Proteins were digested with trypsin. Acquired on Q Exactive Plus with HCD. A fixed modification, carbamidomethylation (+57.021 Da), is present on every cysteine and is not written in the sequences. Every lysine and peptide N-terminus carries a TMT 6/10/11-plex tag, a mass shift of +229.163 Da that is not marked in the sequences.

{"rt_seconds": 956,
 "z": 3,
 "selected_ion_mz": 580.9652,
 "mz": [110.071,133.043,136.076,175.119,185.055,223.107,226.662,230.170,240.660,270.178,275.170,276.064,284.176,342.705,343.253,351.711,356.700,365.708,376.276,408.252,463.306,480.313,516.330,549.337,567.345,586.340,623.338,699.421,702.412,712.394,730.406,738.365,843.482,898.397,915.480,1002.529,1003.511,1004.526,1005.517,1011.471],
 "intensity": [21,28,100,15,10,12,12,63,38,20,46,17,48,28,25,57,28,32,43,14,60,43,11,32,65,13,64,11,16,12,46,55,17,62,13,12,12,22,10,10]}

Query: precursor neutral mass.
Taking the proton mass 1.00728 off the m/z and then multiplying by 3 gives 1739.874 Da.

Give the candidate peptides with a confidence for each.
IHSYICDCSK 0.99

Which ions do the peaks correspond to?
136.076 → imm(Y)
567.345 → b3
623.338 → y3
230.170 → tag ion
898.397 → y5
463.306 → y2
738.365 → y4
284.176 → b3++
275.170 → b3-H2O++
730.406 → b4
480.313 → b2
376.276 → y1
240.660 → b2++
365.708 → b4++
549.337 → b3-H2O
356.700 → b4-H2O++
133.043 → imm(C(cam))
343.253 → b1
110.071 → imm(H)
276.064 → internal-CD
702.412 → a4
712.394 → b4-H2O
1011.471 → y6

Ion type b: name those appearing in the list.
b1, b2, b3 and b4.

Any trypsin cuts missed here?
Count: 0.